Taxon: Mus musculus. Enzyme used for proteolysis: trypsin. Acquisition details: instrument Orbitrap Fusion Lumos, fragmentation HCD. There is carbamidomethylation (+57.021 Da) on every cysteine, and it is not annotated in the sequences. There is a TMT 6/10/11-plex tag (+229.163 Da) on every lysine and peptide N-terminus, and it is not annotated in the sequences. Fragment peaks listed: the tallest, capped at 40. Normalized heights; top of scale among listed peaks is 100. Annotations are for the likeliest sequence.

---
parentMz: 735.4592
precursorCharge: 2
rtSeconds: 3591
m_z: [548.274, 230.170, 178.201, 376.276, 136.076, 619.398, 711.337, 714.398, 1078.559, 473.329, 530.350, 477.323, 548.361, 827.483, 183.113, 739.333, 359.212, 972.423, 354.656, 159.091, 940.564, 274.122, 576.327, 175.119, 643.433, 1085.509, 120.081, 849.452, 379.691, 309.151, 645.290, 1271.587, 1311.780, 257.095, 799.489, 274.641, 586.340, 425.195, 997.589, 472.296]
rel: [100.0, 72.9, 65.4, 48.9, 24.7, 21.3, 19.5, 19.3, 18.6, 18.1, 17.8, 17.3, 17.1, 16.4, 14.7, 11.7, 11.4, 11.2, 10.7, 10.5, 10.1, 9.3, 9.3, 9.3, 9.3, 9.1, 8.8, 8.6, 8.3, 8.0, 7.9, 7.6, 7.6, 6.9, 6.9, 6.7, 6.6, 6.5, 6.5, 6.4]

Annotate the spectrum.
{"y1 +K": 376.276, "y2 +P": 473.329, "y3 +G": 530.350, "y4 +L": 643.433, "b1 +E": 359.212, "b2 +L": 472.296, "b3 +N": 586.340, "b4 +Q": 714.398, "b5 +L": 827.483, "b6 +L": 940.564, "b7 +G": 997.589, "a5": 799.489, "intact tag": 230.170}

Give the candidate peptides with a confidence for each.
1) ELNQLLGPK (0.99)

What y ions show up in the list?
y1, y2, y3 and y4.

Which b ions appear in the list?
b1, b2, b3, b4, b5, b6 and b7.